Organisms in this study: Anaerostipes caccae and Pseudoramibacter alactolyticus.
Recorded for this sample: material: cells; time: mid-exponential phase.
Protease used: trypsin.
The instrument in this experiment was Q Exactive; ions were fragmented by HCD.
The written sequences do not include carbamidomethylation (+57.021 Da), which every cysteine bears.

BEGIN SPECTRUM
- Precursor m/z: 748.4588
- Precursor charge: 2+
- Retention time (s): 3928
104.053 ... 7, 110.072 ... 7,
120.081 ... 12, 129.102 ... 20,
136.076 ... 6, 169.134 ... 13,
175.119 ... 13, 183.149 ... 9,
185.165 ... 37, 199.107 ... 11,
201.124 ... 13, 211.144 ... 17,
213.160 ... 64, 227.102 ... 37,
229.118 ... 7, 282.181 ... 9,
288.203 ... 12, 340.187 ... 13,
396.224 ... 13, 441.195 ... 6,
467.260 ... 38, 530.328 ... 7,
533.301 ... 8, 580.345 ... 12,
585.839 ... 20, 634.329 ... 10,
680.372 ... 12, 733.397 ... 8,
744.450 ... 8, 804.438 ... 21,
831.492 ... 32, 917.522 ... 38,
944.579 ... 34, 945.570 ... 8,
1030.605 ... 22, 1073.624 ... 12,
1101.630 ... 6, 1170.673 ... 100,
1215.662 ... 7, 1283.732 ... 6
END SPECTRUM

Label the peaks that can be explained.
175.119  y1
288.203  y2
530.328  y4
831.492  y7
944.579  y8
1073.624  y9
1170.673  y10
585.839  y10^2
213.160  b2
185.165  a2
183.149  internal IP-28
199.107  internal PE-28
201.124  internal IS
211.144  internal IP
227.102  internal PE
340.187  internal IPE

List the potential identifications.
LVIPEISTLIELR
Chance of being right: 99%

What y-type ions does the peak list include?
y1, y2, y4, y7, y8, y9 and y10.

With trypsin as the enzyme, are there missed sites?
None.

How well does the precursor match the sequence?
Computed m/z 748.4583, giving +0.6 ppm error.

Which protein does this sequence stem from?
Putative sugar-binding domain protein (HMP0721_0439, E6MEK6, Pseudoramibacter alactolyticus), residues 27 to 39.